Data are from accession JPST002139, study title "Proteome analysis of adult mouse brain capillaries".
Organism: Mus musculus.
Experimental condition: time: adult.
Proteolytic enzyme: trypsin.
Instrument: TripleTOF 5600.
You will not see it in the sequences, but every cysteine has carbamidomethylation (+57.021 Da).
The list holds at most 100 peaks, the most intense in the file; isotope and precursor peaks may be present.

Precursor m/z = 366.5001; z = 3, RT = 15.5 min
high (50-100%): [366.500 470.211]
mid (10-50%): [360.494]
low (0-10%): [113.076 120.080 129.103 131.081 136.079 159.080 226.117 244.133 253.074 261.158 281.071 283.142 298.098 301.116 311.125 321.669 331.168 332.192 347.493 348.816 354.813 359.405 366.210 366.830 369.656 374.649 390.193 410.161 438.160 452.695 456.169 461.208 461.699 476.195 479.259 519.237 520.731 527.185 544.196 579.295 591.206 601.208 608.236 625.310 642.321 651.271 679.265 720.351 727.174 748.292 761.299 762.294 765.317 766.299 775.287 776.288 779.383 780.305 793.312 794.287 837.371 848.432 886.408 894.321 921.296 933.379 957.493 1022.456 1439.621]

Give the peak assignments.
261.158: y2 +NK; 131.081: y2(2+); 332.192: y3 +A; 479.259: y4 +F; 642.321: y5 +Y; 321.669: y5(2+); 779.383: y6 +H; 390.193: y6(2+); 470.211: y7(2+) +C; 520.731: y8(2+) +T; 347.493: y8(3+); 456.169: b4; 766.299: b6 +YF; 476.195: b8(2+) +AN; 129.103: y1-H2O; 244.133: y2-NH3; 625.310: y5-NH3; 461.699: y7-NH3(2+); 1022.456: y8-H2O; 438.160: b4-H2O; 601.208: b5-H2O; 301.116: b5-H2O(2+); 748.292: b6-H2O; 374.649: b6-H2O(2+); 410.161: b7-H2O(2+); 933.379: b8-H2O; 360.494: parent-H2O(3+); 366.500: parent(3+); 298.098: CH internal; 519.237: HYFA internal; 120.080: F immonium

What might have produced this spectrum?
GTCHYFANK (99%)